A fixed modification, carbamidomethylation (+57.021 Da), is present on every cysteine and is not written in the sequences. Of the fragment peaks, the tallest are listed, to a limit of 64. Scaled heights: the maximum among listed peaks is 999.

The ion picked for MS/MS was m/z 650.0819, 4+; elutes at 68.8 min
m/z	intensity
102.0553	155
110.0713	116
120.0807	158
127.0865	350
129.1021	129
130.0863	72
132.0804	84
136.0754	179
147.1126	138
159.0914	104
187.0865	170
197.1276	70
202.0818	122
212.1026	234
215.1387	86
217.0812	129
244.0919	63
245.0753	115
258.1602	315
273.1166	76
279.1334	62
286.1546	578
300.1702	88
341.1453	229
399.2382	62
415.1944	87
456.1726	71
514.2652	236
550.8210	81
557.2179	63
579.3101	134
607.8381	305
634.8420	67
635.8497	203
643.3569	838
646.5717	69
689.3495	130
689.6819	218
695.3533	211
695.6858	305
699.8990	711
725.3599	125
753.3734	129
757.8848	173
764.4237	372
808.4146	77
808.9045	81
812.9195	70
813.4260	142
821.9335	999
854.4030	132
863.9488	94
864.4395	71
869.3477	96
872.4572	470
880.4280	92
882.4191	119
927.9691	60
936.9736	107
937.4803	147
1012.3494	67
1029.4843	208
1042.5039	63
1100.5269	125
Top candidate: VWLDPNETN[Deamidated]EIANANSRQQIRK
Confidence: very strong, 99%
PTMs: deamidation on N9
Formula: C110H177N35O38
Calculated mass: 2596.2994 Da
Share of listed intensity explained: 71%
From protein: Large ribosomal subunit protein eL19 (RPL19, P84098)
Organism: Homo sapiens
Interpreted peaks: {"102.0553": "Imm-E", "129.1021": "y1-H2O", "130.0863": "y1-NH3", "147.1126": "y1", "159.0914": "Imm-W", "202.0818": "internal-NS", "212.1026": "internal-PN", "217.0812": "internal-TN[Deamidated]", "244.0919": "internal-NE", "245.0753": "internal-N[Deamidated]E", "258.1602": "a2", "273.1166": "internal-ANS", "286.1546": "b2", "300.1702": "internal-WL", "341.1453": "internal-PNE", "399.2382": "b3", "415.1944": "internal-WLD", "456.1726": "internal-DPNE", "514.2652": "b4", "550.8210": "y9++", "557.2179": "internal-PNETN[Deamidated]", "607.8381": "y10++", "634.8420": "y11-NH3++", "643.3569": "y11++", "695.3533": "y18+++", "695.6858": "y18+++ 13C", "699.8990": "y12++", "725.3599": "b6", "764.4237": "y13++", "813.4260": "y14-NH3++", "821.9335": "y14++", "854.4030": "b7", "863.9488": "y15-NH3++", "872.4572": "y15++", "927.9691": "y16-H2O++", "936.9736": "y16++", "937.4803": "y16++ 13C"}

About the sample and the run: The biological source of the sample is Homo sapiens. Conditions of this sample: method: Q Exactive, LC-MS/MS. The proteins underwent trypsin digestion. Fragmentation type: HCD.